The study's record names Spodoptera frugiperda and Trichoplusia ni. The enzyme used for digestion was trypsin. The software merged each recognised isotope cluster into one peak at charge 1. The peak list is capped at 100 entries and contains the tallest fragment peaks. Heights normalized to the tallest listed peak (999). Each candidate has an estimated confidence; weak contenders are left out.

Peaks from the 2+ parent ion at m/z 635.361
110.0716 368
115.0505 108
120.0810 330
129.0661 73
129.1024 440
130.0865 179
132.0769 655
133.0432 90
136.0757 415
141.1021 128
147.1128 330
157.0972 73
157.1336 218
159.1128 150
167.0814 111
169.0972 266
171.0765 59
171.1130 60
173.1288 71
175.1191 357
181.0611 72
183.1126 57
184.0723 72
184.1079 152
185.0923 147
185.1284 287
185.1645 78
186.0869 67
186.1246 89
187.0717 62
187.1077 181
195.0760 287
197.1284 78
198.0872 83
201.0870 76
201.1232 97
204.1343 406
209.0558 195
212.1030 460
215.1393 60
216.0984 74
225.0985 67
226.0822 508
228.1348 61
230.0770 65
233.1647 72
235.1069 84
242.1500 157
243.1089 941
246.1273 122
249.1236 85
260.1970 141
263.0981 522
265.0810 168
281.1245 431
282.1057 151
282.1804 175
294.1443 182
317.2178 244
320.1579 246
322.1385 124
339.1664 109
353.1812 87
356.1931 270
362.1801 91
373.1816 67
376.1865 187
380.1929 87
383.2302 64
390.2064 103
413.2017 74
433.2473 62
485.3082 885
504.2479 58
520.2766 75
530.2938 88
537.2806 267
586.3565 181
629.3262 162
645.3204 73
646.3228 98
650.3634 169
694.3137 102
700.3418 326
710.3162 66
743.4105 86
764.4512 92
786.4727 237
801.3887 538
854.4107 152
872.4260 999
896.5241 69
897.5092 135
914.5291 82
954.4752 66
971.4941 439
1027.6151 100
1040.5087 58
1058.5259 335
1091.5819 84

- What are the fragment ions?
  147.1128	y1 +K
204.1343	y2 +G
317.2178	y3 +I
485.3082	y5 +PA
586.3565	y6 +T
786.4727	y8 +SL
914.5291	y9 +Q
1027.6151	y10 +L
243.1089	b2 +NQ
356.1931	b3 +L
129.1024	y1-18
130.0865	y1-17
186.1246	y2-18
187.1077	y2-17
896.5241	y9-18
897.5092	y9-17
225.0985	b2-18
226.0822	b2-17
339.1664	b3-17
242.1500	int. AIG
282.1804	int. PAI
383.2302	int. LTPA

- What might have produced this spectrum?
  NQLQSLTPAIGK, probability 0.99

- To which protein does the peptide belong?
  E3 ubiquitin-protein ligase LRSAM1 (LOC118262568, A0A9R0CUU1, Spodoptera frugiperda), residues 146 to 157 (not unique: other genes encoding it, 1).

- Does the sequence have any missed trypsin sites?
  There are none.

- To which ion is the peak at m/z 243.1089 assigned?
  The peak at m/z 243.1089 comes from b2, that is, the first 2 residues (NQ), charge 1+.

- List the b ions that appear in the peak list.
  b2 and b3.